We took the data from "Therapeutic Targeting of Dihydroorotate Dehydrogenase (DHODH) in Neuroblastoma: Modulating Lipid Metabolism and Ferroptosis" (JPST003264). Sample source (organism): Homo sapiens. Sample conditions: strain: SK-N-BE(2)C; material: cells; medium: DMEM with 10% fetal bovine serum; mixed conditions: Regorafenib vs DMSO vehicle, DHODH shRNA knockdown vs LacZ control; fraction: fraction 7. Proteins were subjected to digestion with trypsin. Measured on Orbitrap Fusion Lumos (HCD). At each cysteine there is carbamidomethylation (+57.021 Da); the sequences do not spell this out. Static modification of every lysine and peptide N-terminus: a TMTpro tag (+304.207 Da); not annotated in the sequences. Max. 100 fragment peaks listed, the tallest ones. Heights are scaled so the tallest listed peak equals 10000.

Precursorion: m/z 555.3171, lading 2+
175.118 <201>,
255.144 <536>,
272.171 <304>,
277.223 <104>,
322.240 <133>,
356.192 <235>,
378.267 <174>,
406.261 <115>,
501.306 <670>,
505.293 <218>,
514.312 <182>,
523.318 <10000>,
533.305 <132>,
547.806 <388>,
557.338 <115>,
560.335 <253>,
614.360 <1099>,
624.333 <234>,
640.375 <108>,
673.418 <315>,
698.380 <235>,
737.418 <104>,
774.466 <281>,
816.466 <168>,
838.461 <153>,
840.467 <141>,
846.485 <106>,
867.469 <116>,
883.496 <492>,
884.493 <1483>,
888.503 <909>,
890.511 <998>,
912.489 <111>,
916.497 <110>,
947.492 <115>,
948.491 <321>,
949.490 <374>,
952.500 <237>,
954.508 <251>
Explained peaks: y1 at 175.118; y2 at 272.171; y5 at 557.338; b1 at 406.261; b3 at 624.333; b4 at 737.418; b5 at 838.461; y2-17 at 255.144; y3-17 at 356.192; y6-64 at 640.375; b3-64 at 560.335; b4-64 at 673.418; b5-64 at 774.466; a1 at 378.267; prec-64^2 at 523.318
Rank 1: TM[Oxidation]AITPR
Probability: 90%
Formula: C41[13C]7H85N11[15N]2O14S; Theoretical neutral mass: 1108.6235 Da; Explained intensity: 59%; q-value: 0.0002; Measured neutral mass: 1108.620 Da